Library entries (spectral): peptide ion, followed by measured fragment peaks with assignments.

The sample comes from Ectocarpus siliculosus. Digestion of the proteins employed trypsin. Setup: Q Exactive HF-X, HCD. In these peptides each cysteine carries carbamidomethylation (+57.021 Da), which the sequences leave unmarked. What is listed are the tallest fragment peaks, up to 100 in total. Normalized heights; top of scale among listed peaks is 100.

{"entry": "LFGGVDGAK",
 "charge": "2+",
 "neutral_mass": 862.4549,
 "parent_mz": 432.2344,
 "data": [[60.045,4],[70.066,19],[72.082,31,"imm V"],[73.047,5],[74.061,7],[84.045,6],[84.081,23,"imm K-NH3"],[85.011,6],[86.097,100,"imm L/I"],[88.040,4,"imm D"],[91.058,8],[92.017,5],[98.985,48],[101.006,6],[101.072,4],[102.056,6],[102.092,4],[103.022,4],[110.072,8],[112.087,4],[115.022,9],[119.016,13],[120.081,61,"imm F"],[123.117,17],[129.103,38,"y1-H2O"],[130.087,7,"y1-NH3"],[134.993,5],[136.076,36],[143.095,4],[143.118,8],[147.113,15,"y1"],[149.045,4],[153.004,21],[153.037,4],[157.134,7],[160.043,39],[161.027,6],[166.159,9],[167.056,6],[173.010,4],[173.129,4],[175.090,5],[175.120,18],[176.020,4],[178.054,89],[184.134,6],[197.129,5],[201.124,6,"y2-NH3"],[202.107,14],[203.020,54],[207.113,5],[208.954,14],[210.026,9],[210.951,17],[215.023,5],[215.049,6],[215.140,5],[216.123,8],[218.150,4,"y2"],[221.030,82],[233.165,37,"a2"],[234.992,13],[235.109,6],[245.031,5],[245.150,4],[246.156,4],[253.002,92],[261.160,5,"b2"],[262.057,47],[272.173,4],[275.172,15,"y3"],[284.187,5],[284.684,7],[294.029,29],[320.920,4],[343.018,4],[343.211,5],[344.017,7],[351.223,4],[360.028,8],[361.026,15],[362.027,35],[363.024,6],[390.200,5,"y4"],[391.746,6],[397.026,5],[414.054,31],[415.036,12],[416.225,4],[449.763,5],[459.291,4],[481.761,4],[482.263,6],[485.284,4],[496.283,4],[497.299,4],[497.799,5],[529.271,4],[603.310,28,"y7"],[750.372,5,"y8"]]}
Confidence: 0.99